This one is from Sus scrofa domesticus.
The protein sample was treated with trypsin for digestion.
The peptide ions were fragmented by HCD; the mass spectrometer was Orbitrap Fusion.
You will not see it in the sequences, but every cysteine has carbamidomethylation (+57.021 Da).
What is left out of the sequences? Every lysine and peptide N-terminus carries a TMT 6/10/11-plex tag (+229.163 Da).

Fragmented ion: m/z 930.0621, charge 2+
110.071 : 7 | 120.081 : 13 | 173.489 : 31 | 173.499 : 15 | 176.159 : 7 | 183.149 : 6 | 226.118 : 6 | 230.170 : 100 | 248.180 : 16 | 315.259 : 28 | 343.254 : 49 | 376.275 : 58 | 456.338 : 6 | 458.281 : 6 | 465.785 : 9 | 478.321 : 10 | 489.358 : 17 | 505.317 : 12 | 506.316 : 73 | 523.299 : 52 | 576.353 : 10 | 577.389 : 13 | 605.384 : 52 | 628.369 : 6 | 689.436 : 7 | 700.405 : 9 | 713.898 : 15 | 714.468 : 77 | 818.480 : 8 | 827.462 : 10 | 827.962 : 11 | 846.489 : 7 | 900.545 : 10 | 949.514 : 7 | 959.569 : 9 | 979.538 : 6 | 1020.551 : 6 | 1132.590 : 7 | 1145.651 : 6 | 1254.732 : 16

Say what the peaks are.
m/z 376.275: y1 +K
m/z 489.358: y2 +I
m/z 714.468: y4 +PQ
m/z 900.545: y5 +W
m/z 1254.732: y9
m/z 343.254: b1 +L
m/z 506.316: b2 +Y
m/z 605.384: b3 +V
m/z 846.489: b6 +PGS
m/z 959.569: b7 +L
m/z 1145.651: b8 +W
m/z 315.259: a1
m/z 478.321: a2
m/z 577.389: a3
m/z 226.118: internal-PQ
m/z 230.170: tag ion

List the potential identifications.
LYVPGSLWPQIK
ID confidence: 0.99
Not ruled out: -

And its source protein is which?
Multifunctional fusion protein (A0A8D0W9Q0), residues 408 to 419; it is shared, with other genes numbering 25.

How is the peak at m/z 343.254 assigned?
Assignment for m/z 343.254: b1, i.e. the first residue (L), charge 1+.

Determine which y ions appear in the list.
y1, y2, y4, y5 and y9.

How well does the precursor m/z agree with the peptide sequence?
Expected m/z 930.0634; deviation -1.4 ppm.